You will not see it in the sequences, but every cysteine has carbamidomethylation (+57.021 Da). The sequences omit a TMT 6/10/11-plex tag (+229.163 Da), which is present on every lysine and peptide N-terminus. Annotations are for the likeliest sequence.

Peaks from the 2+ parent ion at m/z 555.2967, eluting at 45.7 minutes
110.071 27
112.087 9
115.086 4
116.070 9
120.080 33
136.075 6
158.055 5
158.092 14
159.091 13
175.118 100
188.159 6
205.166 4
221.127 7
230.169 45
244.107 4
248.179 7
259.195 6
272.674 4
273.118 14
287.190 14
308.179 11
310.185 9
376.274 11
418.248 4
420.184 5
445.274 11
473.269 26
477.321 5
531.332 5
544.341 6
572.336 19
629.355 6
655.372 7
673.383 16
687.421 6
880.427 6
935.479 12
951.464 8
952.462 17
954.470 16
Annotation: 175.118 -> y1 +R | 287.190 -> b1 +G | 473.269 -> b2 +W | 572.336 -> b3 +V | 673.383 -> b4 +T | 935.479 -> b6 +FD | 158.092 -> y1-NH3 | 273.118 -> y2-NH3 | 420.184 -> y3-NH3 | 655.372 -> b4-H2O | 259.195 -> a1 | 445.274 -> a2 | 544.341 -> a3 | 112.087 -> imm. R-NH3 | 120.080 -> imm. F | 159.091 -> imm. W | 230.169 -> whole tag
Best hit: GWVTFDR
Estimated confidence: 99%
Mods: only the fixed ones
Molecular formula: C49[13C]4H77N12[15N]O13
Precursor mass error: -7.2 ppm
Explained intensity: 65%
Order taken from the database: F5-D6

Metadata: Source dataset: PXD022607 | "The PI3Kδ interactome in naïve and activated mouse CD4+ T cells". The specimen is from Mus musculus. The proteins were cleaved with trypsin. Fragment spectra were generated by HCD and measured on Q Exactive Plus.